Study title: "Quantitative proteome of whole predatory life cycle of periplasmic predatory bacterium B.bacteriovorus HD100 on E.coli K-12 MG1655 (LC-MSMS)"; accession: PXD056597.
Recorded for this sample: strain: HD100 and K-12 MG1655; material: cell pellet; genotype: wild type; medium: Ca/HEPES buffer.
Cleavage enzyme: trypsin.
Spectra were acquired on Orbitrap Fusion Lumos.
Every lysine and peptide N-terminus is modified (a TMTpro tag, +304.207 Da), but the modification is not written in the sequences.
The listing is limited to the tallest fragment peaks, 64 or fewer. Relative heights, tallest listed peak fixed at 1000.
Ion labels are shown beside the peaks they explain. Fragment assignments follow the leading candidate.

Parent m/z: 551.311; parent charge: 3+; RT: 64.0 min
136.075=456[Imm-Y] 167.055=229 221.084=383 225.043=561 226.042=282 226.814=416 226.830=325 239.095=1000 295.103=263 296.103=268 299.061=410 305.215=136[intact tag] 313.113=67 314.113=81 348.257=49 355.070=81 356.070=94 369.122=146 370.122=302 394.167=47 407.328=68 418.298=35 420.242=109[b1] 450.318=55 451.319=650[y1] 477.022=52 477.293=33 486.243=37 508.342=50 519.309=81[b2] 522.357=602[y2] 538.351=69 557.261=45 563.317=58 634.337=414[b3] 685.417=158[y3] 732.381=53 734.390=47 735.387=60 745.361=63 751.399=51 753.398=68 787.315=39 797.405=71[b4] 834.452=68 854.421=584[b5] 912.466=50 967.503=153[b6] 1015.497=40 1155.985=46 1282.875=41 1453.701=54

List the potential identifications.
DVDYGLYAK [very high]

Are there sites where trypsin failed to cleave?
No, none.